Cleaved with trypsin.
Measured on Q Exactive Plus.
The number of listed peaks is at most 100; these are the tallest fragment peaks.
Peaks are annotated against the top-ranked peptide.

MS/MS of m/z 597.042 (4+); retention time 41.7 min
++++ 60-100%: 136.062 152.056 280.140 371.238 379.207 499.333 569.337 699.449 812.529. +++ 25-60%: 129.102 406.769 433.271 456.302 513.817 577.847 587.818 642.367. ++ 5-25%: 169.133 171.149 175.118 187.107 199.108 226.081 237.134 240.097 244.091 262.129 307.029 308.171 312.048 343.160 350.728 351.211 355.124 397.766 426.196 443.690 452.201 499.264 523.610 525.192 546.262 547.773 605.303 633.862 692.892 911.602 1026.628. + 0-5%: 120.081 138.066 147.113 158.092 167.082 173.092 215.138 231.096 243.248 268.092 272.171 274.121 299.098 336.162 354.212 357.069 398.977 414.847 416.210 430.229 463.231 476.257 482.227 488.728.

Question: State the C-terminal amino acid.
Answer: Arginine, R.

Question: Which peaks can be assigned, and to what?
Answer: y1 +R 175.118; y3 +PV 371.238; y4 +K 499.333; y6 +TV 699.449; y7 +L 812.529; y7(2+) 406.769; y8 +V 911.602; y8(2+) 456.302; y9 +D 1026.628; y9(2+) 513.817; y10(2+) +Q 577.847; y11(2+) +E 642.367; y12(2+) +T 692.892; b3 +AAH 280.140; b4 +V 379.207; b5 +P 476.257; b6 +E 605.303; y1-17 158.092; y3-17 354.212; y7-18(2+) 397.766; y10-17(2+) 569.337; b3-18 262.129; b9-98(2+) 452.201; a4 351.211; int LT 215.138; int EN-18 226.081; int TE 231.096; int HV 237.134; int EN 244.091; int AHV 308.171; int QDV 343.160; int HVPE 463.231

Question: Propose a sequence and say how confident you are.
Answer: AAHVPENS(ph)DTEQDVLTVKPVR
Match probability: 99%

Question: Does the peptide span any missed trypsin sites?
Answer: No missed sites.

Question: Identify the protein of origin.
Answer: Zinc finger protein 106 (ZNF106, Q9H2Y7), residues 1363 to 1383.

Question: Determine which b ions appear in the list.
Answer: b3, b4, b5 and b6.

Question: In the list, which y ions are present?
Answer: y1, y3, y4, y6, y7, y8, y9, y10, y11 and y12.